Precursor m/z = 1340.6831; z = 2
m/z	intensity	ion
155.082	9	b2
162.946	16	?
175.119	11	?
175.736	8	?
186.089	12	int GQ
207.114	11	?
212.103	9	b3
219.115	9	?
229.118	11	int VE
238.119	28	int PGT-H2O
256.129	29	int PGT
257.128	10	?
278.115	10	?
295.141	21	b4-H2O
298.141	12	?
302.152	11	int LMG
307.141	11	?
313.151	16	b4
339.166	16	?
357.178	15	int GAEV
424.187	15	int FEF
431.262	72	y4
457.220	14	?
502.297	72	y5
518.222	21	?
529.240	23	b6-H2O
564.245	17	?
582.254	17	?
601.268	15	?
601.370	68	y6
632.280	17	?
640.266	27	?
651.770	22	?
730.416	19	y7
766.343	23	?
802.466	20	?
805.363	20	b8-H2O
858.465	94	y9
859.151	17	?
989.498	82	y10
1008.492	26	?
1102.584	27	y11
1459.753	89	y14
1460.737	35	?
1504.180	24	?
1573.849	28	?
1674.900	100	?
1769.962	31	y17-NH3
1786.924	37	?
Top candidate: GPGTSFEFALTIVEELMGAEVAGQVK
Confidence: probable, 90%
PTMs: none | Elemental formula: C120H190N28O39S | Theoretical neutral mass: 2679.3466 Da | Mass error: +1.9 ppm | Observed mass: 2679.352 Da

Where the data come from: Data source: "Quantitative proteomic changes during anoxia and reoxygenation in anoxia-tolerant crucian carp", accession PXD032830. Sample details: organism: Carassius carassius. Protease: trypsin. Instrument: Q Exactive.